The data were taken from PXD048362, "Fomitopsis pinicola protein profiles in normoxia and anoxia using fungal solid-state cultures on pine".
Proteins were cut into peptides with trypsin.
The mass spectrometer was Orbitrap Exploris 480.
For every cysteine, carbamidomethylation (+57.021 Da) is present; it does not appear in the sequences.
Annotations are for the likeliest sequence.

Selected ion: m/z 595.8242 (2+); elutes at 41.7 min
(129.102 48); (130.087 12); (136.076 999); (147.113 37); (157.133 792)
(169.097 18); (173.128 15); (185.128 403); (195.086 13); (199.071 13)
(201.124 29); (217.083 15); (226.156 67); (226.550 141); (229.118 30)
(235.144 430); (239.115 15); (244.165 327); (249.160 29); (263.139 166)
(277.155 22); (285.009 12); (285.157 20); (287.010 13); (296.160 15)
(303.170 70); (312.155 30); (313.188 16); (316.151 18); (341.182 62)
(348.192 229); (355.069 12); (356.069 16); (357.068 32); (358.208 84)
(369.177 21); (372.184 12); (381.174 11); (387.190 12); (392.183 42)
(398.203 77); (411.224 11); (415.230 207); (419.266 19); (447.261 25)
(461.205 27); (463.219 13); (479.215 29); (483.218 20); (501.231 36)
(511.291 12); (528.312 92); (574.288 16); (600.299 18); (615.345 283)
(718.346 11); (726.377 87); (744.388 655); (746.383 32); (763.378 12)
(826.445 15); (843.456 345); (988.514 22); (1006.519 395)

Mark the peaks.
mz,ion
129.102,y1-H2O
130.087,y1-NH3
136.076,imm. Y
147.113,y1
157.133,a2
173.128,int SI-CO
185.128,b2
199.071,int ES-H2O
201.124,int SI
217.083,int ES
226.156,y2-H2O
229.118,int VE
235.144,int YV-CO
244.165,y2
249.160,int IY-CO
263.139,int YV
277.155,int IY
285.157,int IGN
316.151,int VES
341.182,y3-NH3
348.192,b3
358.208,y3
387.190,int ESIG
392.183,int YVE
398.203,y4-NH3
415.230,y4
419.266,a4
447.261,b4
479.215,int YVES
511.291,y5-NH3
528.312,y5
615.345,y6
726.377,y7-H2O
744.388,y7
843.456,y8
988.514,y9-H2O
1006.519,y9

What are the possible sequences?
AIYVESIGNPK
Chance of being right: 99%

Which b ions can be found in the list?
b2, b3 and b4.

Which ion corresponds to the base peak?
m/z 136.076 is labelled imm. Y, which refers to the immonium ion of tyrosine.

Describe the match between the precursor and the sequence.
The m/z calculates to 595.8244, so the error is -0.4 ppm.

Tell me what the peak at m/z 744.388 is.
m/z 744.388 is labelled y7, which refers to the last 7 residues (ESIGNPK), charge 1+.